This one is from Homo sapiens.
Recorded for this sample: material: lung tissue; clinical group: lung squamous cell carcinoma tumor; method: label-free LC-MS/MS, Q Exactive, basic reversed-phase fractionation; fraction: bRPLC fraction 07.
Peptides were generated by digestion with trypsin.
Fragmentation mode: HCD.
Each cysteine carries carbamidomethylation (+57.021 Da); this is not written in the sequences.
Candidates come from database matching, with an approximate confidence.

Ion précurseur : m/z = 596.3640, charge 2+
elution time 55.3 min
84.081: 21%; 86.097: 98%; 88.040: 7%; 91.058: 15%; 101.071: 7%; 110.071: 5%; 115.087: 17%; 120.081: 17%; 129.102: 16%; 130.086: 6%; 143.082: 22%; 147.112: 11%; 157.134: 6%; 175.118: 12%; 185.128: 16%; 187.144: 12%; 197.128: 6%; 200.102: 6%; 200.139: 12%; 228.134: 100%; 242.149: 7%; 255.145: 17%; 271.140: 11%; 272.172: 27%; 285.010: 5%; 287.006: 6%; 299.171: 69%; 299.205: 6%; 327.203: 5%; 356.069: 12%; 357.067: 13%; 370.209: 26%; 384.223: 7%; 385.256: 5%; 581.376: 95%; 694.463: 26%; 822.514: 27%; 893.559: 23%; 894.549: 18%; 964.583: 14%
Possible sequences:
1) [Carbamyl]-ALAAQLPVLPR, probability 0.99
PTMs: carbamylation on the N-terminus
Molecular formula: C54H94N16O14
Backbone bonds with an ion: 8 of 10
Protein: Oxaloacetate tautomerase FAHD2A, mitochondrial (FAHD2A, Q96GK7)
Residues: 83-93
Measured neutral mass: 1190.713 Da
Peak identities:
86.097 imm. L/I
101.071 imm. Q
115.087 internal-AA-CO
143.082 internal-AA
157.134 internal-LA-CO
175.118 y1+
185.128 internal-LA
197.128 internal-PV
200.102 internal-AQ
200.139 a2+
228.134 b2+
242.149 internal-QL
255.145 y2-NH3+
271.140 internal-AAQ
272.172 y2+
299.171 b3+
370.209 b4+
384.223 internal-LAAQ
385.256 y3+
581.376 y5+
694.463 y6+
822.514 y7+
893.559 y8+
964.583 y9+